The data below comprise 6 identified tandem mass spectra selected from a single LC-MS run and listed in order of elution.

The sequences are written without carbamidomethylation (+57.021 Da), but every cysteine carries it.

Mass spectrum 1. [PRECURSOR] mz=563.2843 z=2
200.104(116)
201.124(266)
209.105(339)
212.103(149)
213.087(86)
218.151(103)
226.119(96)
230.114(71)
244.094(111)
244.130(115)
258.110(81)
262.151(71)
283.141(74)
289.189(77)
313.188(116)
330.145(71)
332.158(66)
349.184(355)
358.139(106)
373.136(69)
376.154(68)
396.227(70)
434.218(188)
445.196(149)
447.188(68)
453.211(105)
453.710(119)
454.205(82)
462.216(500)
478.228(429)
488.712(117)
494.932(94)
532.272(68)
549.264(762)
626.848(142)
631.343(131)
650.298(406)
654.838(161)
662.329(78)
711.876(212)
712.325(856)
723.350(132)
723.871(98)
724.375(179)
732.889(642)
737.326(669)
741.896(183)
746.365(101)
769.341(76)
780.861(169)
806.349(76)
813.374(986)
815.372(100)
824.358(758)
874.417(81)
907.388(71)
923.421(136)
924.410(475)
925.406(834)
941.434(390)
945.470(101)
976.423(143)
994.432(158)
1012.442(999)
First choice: LAQTYAESSR (prob. 99%)
Theoretical neutral mass: 1124.5462 Da | Precursor mass error: +7.0 ppm
Matched peaks:
200.104(116) <?>
201.124(266) <?>
209.105(339) <?>
212.103(149) <?>
213.087(86) <?>
218.151(103) <?>
226.119(96) <?>
230.114(71) <?>
244.094(111) <?>
244.130(115) <?>
258.110(81) <?>
262.151(71) <y2>
283.141(74) <?>
289.189(77) <?>
313.188(116) <b3>
330.145(71) <?>
332.158(66) <y3-NH3>
349.184(355) <y3>
358.139(106) <?>
373.136(69) <?>
376.154(68) <?>
396.227(70) <b4-H2O>
434.218(188) <?>
445.196(149) <?>
447.188(68) <?>
453.211(105) <?>
453.710(119) <?>
454.205(82) <?>
462.216(500) <y8-H2O 2+>
478.228(429) <y4>
488.712(117) <?>
494.932(94) <?>
532.272(68) <?>
549.264(762) <y5>
626.848(142) <?>
631.343(131) <?>
650.298(406) <?>
654.838(161) <?>
662.329(78) <?>
711.876(212) <?>
712.325(856) <y6>
723.350(132) <?>
723.871(98) <?>
724.375(179) <?>
732.889(642) <?>
737.326(669) <?>
741.896(183) <?>
746.365(101) <?>
769.341(76) <?>
780.861(169) <?>
806.349(76) <?>
813.374(986) <y7>
815.372(100) <?>
824.358(758) <?>
874.417(81) <?>
907.388(71) <?>
923.421(136) <y8-H2O>
924.410(475) <y8-NH3>
925.406(834) <?>
941.434(390) <y8>
945.470(101) <?>
976.423(143) <?>
994.432(158) <?>
1012.442(999) <?>
Likely co-fragmented peptide: ISTSSSECVR (2+), giving b2 201.124 | y3 434.218 | y5 650.298 | y6 737.326 | y7 824.358 | y8 925.406 | y9 1012.442

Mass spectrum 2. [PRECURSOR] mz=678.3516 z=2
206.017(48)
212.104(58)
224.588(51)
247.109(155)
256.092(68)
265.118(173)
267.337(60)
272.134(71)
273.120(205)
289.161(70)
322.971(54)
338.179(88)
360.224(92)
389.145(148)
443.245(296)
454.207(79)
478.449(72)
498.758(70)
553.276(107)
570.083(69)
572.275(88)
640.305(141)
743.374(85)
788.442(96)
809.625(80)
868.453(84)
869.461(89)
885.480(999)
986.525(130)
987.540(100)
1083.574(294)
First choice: TGNPTPNNSLNVK (prob. 90%)
Theoretical neutral mass: 1354.6841 Da | Precursor mass error: +3.4 ppm
Matched peaks:
206.017(48) <?>
212.104(58) <internal-NP>
224.588(51) <?>
247.109(155) <?>
256.092(68) <b3-NH3>
265.118(173) <?>
267.337(60) <?>
272.134(71) <?>
273.120(205) <b3>
289.161(70) <?>
322.971(54) <?>
338.179(88) <?>
360.224(92) <y3>
389.145(148) <?>
443.245(296) <y8 2+>
454.207(79) <?>
478.449(72) <?>
498.758(70) <?>
553.276(107) <?>
570.083(69) <?>
572.275(88) <?>
640.305(141) <internal-PNNSLN>
743.374(85) <?>
788.442(96) <?>
809.625(80) <?>
868.453(84) <y8-NH3>
869.461(89) <y8-NH3 isotope>
885.480(999) <y8>
986.525(130) <y9>
987.540(100) <?>
1083.574(294) <y10>

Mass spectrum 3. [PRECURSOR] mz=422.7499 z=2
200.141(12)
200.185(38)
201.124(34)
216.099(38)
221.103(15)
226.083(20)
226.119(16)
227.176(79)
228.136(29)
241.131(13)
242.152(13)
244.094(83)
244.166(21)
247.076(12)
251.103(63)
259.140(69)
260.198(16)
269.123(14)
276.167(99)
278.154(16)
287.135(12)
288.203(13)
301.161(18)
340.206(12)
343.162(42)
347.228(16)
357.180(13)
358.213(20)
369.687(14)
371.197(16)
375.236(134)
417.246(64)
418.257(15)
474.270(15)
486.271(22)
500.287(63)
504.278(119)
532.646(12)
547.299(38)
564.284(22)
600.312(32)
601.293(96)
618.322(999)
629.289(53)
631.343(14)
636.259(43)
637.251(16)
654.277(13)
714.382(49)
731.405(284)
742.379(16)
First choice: LLNEVTR (prob. 99%)
Theoretical neutral mass: 843.4814 Da | Precursor mass error: +4.5 ppm
Matched peaks:
200.141(12) <internal-LN-CO>
200.185(38) <?>
201.124(34) <internal-VT>
216.099(38) <internal-NE-CO>
221.103(15) <?>
226.083(20) <internal-NE-H2O>
226.119(16) <?>
227.176(79) <b2>
228.136(29) <internal-LN>
241.131(13) <?>
242.152(13) <?>
244.094(83) <internal-NE>
244.166(21) <?>
247.076(12) <?>
251.103(63) <?>
259.140(69) <y2-NH3>
260.198(16) <?>
269.123(14) <?>
276.167(99) <y2>
278.154(16) <?>
287.135(12) <?>
288.203(13) <?>
301.161(18) <?>
340.206(12) <?>
343.162(42) <internal-NEV>
347.228(16) <?>
357.180(13) <internal-LNE>
358.213(20) <y3-NH3>
369.687(14) <?>
371.197(16) <?>
375.236(134) <y3>
417.246(64) <?>
418.257(15) <?>
474.270(15) <?>
486.271(22) <y4-H2O>
500.287(63) <?>
504.278(119) <y4>
532.646(12) <?>
547.299(38) <?>
564.284(22) <?>
600.312(32) <y5-H2O>
601.293(96) <y5-NH3>
618.322(999) <y5>
629.289(53) <?>
631.343(14) <?>
636.259(43) <?>
637.251(16) <?>
654.277(13) <?>
714.382(49) <y6-NH3>
731.405(284) <y6>
742.379(16) <?>

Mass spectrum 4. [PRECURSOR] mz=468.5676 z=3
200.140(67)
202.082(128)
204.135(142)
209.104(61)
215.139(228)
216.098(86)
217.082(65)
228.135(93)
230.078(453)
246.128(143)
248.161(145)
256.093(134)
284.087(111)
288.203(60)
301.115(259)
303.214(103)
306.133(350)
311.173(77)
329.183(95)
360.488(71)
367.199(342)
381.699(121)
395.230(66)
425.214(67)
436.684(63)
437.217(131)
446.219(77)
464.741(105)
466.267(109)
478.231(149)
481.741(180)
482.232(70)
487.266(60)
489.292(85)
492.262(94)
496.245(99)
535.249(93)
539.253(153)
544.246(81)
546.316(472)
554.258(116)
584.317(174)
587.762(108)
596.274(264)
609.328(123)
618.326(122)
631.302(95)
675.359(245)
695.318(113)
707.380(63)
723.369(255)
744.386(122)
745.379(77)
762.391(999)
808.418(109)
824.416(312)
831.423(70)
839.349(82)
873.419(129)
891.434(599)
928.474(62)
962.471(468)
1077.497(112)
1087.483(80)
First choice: CLAHNGGEVAFTK (prob. 90%)
Theoretical neutral mass: 1402.6663 Da | Precursor mass error: +10.4 ppm
Matched peaks:
200.140(67) <?>
202.082(128) <?>
204.135(142) <?>
209.104(61) <?>
215.139(228) <?>
216.098(86) <?>
217.082(65) <?>
228.135(93) <?>
230.078(453) <?>
246.128(143) <a2>
248.161(145) <y2>
256.093(134) <?>
284.087(111) <?>
288.203(60) <?>
301.115(259) <?>
303.214(103) <?>
306.133(350) <?>
311.173(77) <?>
329.183(95) <?>
360.488(71) <?>
367.199(342) <y7-H2O 2+>
381.699(121) <?>
395.230(66) <y3>
425.214(67) <?>
436.684(63) <?>
437.217(131) <?>
446.219(77) <?>
464.741(105) <?>
466.267(109) <y4>
478.231(149) <?>
481.741(180) <?>
482.232(70) <?>
487.266(60) <?>
489.292(85) <?>
492.262(94) <?>
496.245(99) <?>
535.249(93) <?>
539.253(153) <?>
544.246(81) <?>
546.316(472) <?>
554.258(116) <?>
584.317(174) <?>
587.762(108) <?>
596.274(264) <?>
609.328(123) <?>
618.326(122) <?>
631.302(95) <?>
675.359(245) <?>
695.318(113) <?>
707.380(63) <?>
723.369(255) <?>
744.386(122) <?>
745.379(77) <?>
762.391(999) <?>
808.418(109) <y8>
824.416(312) <?>
831.423(70) <?>
839.349(82) <b8>
873.419(129) <?>
891.434(599) <?>
928.474(62) <?>
962.471(468) <?>
1077.497(112) <?>
1087.483(80) <?>

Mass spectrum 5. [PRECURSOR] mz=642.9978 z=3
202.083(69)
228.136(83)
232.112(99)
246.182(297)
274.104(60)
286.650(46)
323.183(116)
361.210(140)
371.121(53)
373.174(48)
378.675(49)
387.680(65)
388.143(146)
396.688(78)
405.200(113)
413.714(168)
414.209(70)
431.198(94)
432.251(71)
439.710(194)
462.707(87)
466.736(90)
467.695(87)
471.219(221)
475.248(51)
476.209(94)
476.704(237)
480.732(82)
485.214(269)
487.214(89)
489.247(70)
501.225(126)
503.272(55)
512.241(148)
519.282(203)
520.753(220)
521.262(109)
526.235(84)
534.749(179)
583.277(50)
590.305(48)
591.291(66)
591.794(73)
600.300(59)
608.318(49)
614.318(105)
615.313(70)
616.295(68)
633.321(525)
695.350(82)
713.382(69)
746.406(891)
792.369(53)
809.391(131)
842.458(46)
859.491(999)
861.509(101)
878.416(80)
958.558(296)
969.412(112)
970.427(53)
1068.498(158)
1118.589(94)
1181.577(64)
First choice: HGKPTSSNCVILNSADVK (prob. 99%)
Theoretical neutral mass: 1925.9629 Da | Precursor mass error: +4.5 ppm
Matched peaks:
202.083(69) <internal-SN>
228.136(83) <internal-LN>
232.112(99) <?>
246.182(297) <y2>
274.104(60) <internal-SAD>
286.650(46) <?>
323.183(116) <b3>
361.210(140) <y3>
371.121(53) <?>
373.174(48) <internal-PTSS>
378.675(49) <?>
387.680(65) <?>
388.143(146) <?>
396.688(78) <b8-NH3 2+>
405.200(113) <b8 2+>
413.714(168) <?>
414.209(70) <?>
431.198(94) <?>
432.251(71) <y4>
439.710(194) <?>
462.707(87) <?>
466.736(90) <?>
467.695(87) <?>
471.219(221) <?>
475.248(51) <?>
476.209(94) <b9-H2O 2+>
476.704(237) <b9-NH3 2+>
480.732(82) <?>
485.214(269) <b9 2+>
487.214(89) <internal-PTSSN>
489.247(70) <?>
501.225(126) <?>
503.272(55) <b5-H2O>
512.241(148) <?>
519.282(203) <y5>
520.753(220) <?>
521.262(109) <?>
526.235(84) <b10-NH3 2+>
534.749(179) <b10 2+>
583.277(50) <?>
590.305(48) <b6-H2O>
591.291(66) <b11 2+>
591.794(73) <b11 2+ isotope>
600.300(59) <?>
608.318(49) <b6>
614.318(105) <?>
615.313(70) <y6-H2O>
616.295(68) <y6-NH3>
633.321(525) <y6>
695.350(82) <b7>
713.382(69) <?>
746.406(891) <y7>
792.369(53) <b8-NH3>
809.391(131) <b8>
842.458(46) <y8-NH3>
859.491(999) <y8>
861.509(101) <?>
878.416(80) <?>
958.558(296) <y9>
969.412(112) <?>
970.427(53) <?>
1068.498(158) <b10>
1118.589(94) <y10>
1181.577(64) <b11>

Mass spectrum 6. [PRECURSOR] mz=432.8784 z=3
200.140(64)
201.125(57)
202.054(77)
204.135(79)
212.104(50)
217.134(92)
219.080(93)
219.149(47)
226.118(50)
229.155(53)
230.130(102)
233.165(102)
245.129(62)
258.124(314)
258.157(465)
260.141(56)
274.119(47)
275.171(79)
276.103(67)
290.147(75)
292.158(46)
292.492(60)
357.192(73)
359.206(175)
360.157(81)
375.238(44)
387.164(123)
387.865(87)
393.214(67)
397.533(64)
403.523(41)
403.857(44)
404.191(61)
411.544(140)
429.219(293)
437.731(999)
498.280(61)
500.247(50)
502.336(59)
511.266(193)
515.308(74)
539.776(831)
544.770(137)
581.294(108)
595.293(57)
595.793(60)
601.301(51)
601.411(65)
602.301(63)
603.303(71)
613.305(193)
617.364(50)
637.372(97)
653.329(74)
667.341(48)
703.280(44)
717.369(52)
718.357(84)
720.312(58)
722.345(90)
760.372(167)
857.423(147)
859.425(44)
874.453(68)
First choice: AM[+15.9949]GFPFDRPSR (prob. 99%)
Theoretical neutral mass: 1295.6081 Da | Precursor mass error: +4.1 ppm
Matched peaks:
200.140(64) <?>
201.125(57) <?>
202.054(77) <?>
204.135(79) <?>
212.104(50) <b3-CH4SO>
217.134(92) <internal-FP-CO>
219.080(93) <b2>
219.149(47) <?>
226.118(50) <?>
229.155(53) <?>
230.130(102) <?>
233.165(102) <?>
245.129(62) <internal-FP>
258.124(314) <?>
258.157(465) <y4 2+>
260.141(56) <?>
274.119(47) <?>
275.171(79) <?>
276.103(67) <b3>
290.147(75) <?>
292.158(46) <?>
292.492(60) <?>
357.192(73) <?>
359.206(175) <y3>
360.157(81) <internal-PFD>
375.238(44) <?>
387.164(123) <?>
387.865(87) <?>
393.214(67) <?>
397.533(64) <?>
403.523(41) <?>
403.857(44) <?>
404.191(61) <?>
411.544(140) <parent-CH4SO 3+>
429.219(293) <y7-NH3 2+>
437.731(999) <y7 2+>
498.280(61) <y4-NH3>
500.247(50) <?>
502.336(59) <?>
511.266(193) <y8 2+>
515.308(74) <y4>
539.776(831) <y9 2+>
544.770(137) <?>
581.294(108) <?>
595.293(57) <?>
595.793(60) <?>
601.301(51) <?>
601.411(65) <?>
602.301(63) <?>
603.303(71) <?>
613.305(193) <y5-NH3>
617.364(50) <?>
637.372(97) <?>
653.329(74) <?>
667.341(48) <?>
703.280(44) <?>
717.369(52) <?>
718.357(84) <?>
720.312(58) <?>
722.345(90) <?>
760.372(167) <y6-NH3>
857.423(147) <y7-NH3>
859.425(44) <?>
874.453(68) <y7>

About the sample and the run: Species of origin: Galleria mellonella. Conditions of this sample: material: saliva; time: larva; medium: beeswax. Proteins were cut into peptides with trypsin. MS instrument: Q Exactive HF.